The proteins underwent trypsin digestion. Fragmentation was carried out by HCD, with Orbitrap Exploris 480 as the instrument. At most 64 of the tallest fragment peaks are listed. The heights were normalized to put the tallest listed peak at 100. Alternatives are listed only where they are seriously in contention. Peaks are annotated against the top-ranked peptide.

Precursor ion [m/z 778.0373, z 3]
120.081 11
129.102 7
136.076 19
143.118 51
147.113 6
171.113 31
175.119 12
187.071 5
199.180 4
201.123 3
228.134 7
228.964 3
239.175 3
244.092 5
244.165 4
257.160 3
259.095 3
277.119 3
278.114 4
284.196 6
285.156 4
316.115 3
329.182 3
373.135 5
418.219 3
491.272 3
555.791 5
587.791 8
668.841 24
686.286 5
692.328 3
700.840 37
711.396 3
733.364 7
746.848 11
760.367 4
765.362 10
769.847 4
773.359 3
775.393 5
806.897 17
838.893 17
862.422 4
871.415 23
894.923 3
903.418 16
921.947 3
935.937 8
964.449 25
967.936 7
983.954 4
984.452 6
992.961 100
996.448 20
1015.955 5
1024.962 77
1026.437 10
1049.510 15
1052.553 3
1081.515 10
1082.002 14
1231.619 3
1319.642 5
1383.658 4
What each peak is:
175.119 → y1 +R
418.219 → y3 +GW
775.393 → y6 +PM(+15.99)I
587.791 → y9^2 +ERN
700.840 → y11^2 +PE
765.362 → y12^2 +E
838.893 → y13^2 +F
903.418 → y14^2 +E
967.936 → y15^2 +E
996.448 → y16^2 +G
1024.962 → y17^2 +G
1081.515 → y18^2 +I
171.113 → b2 +GL
284.196 → b3 +I
711.396 → y6-CH4SO
555.791 → y9-CH4SO^2
1383.658 → y11-NH3
668.841 → y11-CH4SO^2
692.328 → y11-NH3^2
733.364 → y12-CH4SO^2
806.897 → y13-CH4SO^2
871.415 → y14-CH4SO^2
935.937 → y15-CH4SO^2
964.449 → y16-CH4SO^2
992.961 → y17-CH4SO^2
1015.955 → y17-H2O^2
143.118 → a2
187.071 → internal GE
228.134 → internal IGG
244.092 → internal GGE
277.119 → internal EF
316.115 → internal GEE
373.135 → internal GGEE
120.081 → F immonium
Candidate peptides:
* GLIGGEEFEPEERNPM(+15.99)IGWR (confidence 99%)
Formula: C102H154N28O33S | Theoretical neutral mass: 2331.0954 Da | Mass error: -2.3 ppm | Matched intensity: 78% | Bonds covered: 12 of 19